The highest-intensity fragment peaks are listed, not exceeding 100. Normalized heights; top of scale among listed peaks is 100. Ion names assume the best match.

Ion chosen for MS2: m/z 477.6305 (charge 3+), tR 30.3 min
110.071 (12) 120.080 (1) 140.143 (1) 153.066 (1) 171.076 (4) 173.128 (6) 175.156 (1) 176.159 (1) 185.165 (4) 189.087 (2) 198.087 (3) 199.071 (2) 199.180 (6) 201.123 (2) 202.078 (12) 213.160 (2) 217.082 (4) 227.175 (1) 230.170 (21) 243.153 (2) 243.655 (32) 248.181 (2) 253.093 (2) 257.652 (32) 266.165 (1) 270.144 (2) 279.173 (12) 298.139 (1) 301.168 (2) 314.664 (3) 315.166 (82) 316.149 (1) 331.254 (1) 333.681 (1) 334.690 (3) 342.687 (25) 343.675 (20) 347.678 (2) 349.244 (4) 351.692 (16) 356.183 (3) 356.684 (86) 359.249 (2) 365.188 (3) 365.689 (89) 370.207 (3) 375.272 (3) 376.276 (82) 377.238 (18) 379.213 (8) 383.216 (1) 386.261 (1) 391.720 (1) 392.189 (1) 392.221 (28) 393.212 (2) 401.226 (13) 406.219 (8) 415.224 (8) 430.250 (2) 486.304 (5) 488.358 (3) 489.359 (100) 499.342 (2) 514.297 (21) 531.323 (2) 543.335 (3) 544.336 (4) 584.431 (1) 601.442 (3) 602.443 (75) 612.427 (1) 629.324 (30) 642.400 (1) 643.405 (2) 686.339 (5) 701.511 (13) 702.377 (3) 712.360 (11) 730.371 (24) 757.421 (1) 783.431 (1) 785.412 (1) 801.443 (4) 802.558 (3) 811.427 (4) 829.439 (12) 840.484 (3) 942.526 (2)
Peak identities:
376.276,y1+
489.359,y2+
602.443,y3+
701.511,y4+
802.558,y5+
377.238,b1+
514.297,b2+
257.652,b2++
629.324,b3+
315.166,b3++
730.371,b4+
365.689,b4++
829.439,b5+
415.224,b5++
942.526,b6+
359.249,y1-NH3+
584.431,y3-H2O+
712.360,b4-H2O+
356.684,b4-H2O++
811.427,b5-H2O+
406.219,b5-H2O++
349.244,a1+
486.304,a2+
702.377,a4+
801.443,a5+
173.128,internal TV-CO
185.165,internal VL-CO
189.087,internal DT-CO
199.071,internal DT-H2O
199.180,internal LL-CO
201.123,internal TV
213.160,internal VL
217.082,internal DT
227.175,internal LL
253.093,internal HD
298.139,internal DTV-H2O
316.149,internal DTV
110.071,imm H
120.080,imm F
230.170,tag ion
Best hit: (tmt)-FHDTVLLK(tmt)
P(correct): 99%
Close rivals: none
Error: -0.1 ppm
Intensity explained: 76%
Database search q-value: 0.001
Measured neutral mass: 1429.870 Da
Residues the ladder does not order: none

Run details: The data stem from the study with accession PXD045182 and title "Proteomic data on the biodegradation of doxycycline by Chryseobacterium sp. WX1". The biological material was derived from Chryseobacterium sp. P567. The sample: strain: WX1; material: cells; time: 24 h; medium: doxycycline degradation medium. The proteins had been digested by trypsin. Data were collected with HCD fragmentation on Orbitrap Exploris 480.